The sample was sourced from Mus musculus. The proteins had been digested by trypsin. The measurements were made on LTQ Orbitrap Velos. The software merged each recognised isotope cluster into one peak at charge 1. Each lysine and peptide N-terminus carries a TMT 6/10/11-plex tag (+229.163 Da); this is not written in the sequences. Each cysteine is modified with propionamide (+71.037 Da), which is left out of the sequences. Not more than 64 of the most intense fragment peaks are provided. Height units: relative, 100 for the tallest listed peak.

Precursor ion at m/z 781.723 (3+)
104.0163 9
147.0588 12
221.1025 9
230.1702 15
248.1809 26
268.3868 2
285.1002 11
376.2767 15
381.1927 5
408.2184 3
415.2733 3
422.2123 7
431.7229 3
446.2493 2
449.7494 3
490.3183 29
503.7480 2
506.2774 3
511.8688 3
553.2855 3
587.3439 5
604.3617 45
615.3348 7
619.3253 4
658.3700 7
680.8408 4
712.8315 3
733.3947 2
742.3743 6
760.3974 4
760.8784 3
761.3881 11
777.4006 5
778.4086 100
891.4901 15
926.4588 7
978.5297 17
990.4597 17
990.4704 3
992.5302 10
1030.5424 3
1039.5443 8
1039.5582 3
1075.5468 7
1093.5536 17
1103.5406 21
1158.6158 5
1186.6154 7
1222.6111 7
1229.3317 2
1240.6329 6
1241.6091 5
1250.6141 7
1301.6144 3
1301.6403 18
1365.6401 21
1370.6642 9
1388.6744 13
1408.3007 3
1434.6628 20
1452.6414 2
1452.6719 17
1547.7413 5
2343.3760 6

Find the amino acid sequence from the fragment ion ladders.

With m/z 781.723 and charge 3+, the precursor has a neutral mass of 2342.147 Da.

y series, read from the C-terminus, starting from water plus a proton (19.018):
y1 376.2767: +357.2589 = K(+229.16)
y2 490.3183: +114.0416 = N
y3 604.3617: +114.0434 = N
y4 778.4086: +174.0469 = C(+71.04)
y5 891.4901: +113.0815 = L/I
y6 978.5297: +87.0396 = S
y7 1093.5536: +115.0239 = D
y8 1240.6329: +147.0793 = F
Subtracting the last y ion from MH+: 1102.52 = an open gap

b ladder, starting at 1.007 for a proton, read from the N-terminus:
b(n) 990.4597: +989.4524 = an open gap
b(n) 1103.5406: +113.0809 = L/I
b(n) 1250.6141: +147.0735 = F
b(n) 1365.6401: +115.0260 = D
b(n) 1452.6719: +87.0318 = S

What the steps support is [gap 989.4524]LFDSLCNNK; they leave the rest open. Read L as L or I.

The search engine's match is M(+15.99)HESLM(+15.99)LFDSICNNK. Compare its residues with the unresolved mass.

989.4524 Da is (+229.16)-M(+15.99)HESLM(+15.99), whose residues add up to 989.451.
Peptide mass: 2342.147 Da (calculated).

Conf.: 0.98
Assignments: whole tag (230.1702); y1 (376.2767); y4-NH3 2+ (381.1927); b5 2+ (422.2123); y5 2+ (446.2493); y2 (490.3183); y3 (604.3617); y4-H2O (760.3974); y4-NH3 (761.3881); y4 (778.4086); y5 (891.4901); b6-CH4SO (926.4588); y6 (978.5297); b6 (990.4597); b7-CH4SO (1039.5443); y7-H2O (1075.5468); y7 (1093.5536); b7 (1103.5406); b8-CH4SO (1186.6154); y8-H2O (1222.6111); y8 (1240.6329); b8 (1250.6141); b9-CH4SO (1301.6403); b9 (1365.6401); b10-CH4SO (1388.6744); b10-H2O (1434.6628); b10 (1452.6719); b11-H2O (1547.7413)